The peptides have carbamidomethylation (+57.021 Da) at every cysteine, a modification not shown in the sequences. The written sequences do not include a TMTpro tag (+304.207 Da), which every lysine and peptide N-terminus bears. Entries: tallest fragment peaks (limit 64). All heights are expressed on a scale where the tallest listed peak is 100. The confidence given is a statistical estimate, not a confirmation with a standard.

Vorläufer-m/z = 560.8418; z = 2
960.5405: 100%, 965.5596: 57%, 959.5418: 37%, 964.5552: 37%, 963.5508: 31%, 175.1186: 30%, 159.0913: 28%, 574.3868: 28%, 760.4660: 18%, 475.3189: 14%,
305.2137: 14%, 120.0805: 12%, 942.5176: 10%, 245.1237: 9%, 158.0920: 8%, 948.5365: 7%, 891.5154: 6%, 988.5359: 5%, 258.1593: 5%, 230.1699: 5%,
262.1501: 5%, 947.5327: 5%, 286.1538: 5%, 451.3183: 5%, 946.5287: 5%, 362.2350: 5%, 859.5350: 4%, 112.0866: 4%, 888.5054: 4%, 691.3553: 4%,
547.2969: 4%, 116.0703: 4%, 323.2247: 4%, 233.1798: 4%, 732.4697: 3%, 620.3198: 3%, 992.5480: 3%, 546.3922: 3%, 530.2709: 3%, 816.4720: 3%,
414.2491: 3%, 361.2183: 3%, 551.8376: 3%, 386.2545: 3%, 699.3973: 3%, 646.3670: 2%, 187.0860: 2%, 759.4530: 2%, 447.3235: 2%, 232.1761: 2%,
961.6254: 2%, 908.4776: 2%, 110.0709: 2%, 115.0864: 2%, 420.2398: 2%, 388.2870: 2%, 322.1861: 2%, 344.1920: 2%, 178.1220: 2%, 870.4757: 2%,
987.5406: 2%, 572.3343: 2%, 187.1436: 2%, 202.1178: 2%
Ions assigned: {"y1 +R": 175.1186, "y2 +S": 262.1501, "y3 +V": 361.2183, "y4 +W": 547.2969, "y5 +V": 646.3670, "y6 +L": 759.4530, "b1 +G": 362.2350, "b2 +L": 475.3189, "b3 +V": 574.3868, "b4 +W": 760.4660, "b5 +V": 859.5350, "y1-NH3": 158.0920, "y2-NH3": 245.1237, "y3-NH3": 344.1920, "y4-NH3": 530.2709, "a2": 447.3235, "a3": 546.3922, "a4": 732.4697, "parent-H2O²⁺": 551.8376, "Imm-R-NH3": 112.0866, "Imm-W": 159.0913, "tag ion": 305.2137}
Best match: GLVWVSR - almost certain, 99%
Elemental formula: C46[13C]7H86N12[15N]2O12
Backbone bonds with an ion: 6 of 6
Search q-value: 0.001
From protein: Immunoglobulin heavy variable 3-74 (IGHV3-74, A0A0B4J1X5)
Position in protein: 63-69

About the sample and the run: Material from Homo sapiens was analysed. Peptides were generated by digestion with trypsin. Setup: Orbitrap Exploris 480, HCD.